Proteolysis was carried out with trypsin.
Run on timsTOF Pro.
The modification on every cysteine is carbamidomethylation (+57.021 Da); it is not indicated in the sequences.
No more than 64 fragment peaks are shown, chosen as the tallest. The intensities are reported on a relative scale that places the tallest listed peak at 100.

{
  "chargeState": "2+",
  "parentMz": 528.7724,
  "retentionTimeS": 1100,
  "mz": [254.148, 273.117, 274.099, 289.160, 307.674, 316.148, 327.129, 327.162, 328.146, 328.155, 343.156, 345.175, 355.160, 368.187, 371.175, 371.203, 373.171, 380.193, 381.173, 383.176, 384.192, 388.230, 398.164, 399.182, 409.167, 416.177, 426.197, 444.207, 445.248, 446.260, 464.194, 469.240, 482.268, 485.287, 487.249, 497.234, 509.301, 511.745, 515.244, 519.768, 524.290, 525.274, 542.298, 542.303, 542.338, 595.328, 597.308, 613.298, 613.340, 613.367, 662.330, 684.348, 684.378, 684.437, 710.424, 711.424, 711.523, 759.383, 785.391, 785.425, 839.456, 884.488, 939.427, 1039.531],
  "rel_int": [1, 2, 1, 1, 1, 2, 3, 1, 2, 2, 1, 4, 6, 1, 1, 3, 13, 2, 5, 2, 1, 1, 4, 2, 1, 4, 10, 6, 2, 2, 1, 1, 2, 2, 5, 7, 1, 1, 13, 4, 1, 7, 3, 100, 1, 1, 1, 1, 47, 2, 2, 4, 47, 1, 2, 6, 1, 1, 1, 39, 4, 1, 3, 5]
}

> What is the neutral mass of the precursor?
First m/z − 1.00728, then × 2: 1055.530 Da.

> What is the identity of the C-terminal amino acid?
Arginine (R).

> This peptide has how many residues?
Number of residues: 12.

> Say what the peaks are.
289.160 = y3, 388.230 = y4, 445.248 = y5, 542.303 = y6, 613.340 = y7, 684.378 = y8, 785.425 = y9, 884.488 = y10, 373.171 = b4, 444.207 = b5, 515.244 = b6, 371.203 = y4-NH3, 525.274 = y6-NH3, 355.160 = b4-H2O, 426.197 = b5-H2O, 497.234 = b6-H2O, 345.175 = a4, 487.249 = a6, 519.768 = precursor-H2O++, 254.148 = int PGV, 316.148 = int DVT

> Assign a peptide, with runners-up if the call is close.
- GDVTAAPGVGGR (99%)

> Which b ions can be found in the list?
b4, b5 and b6.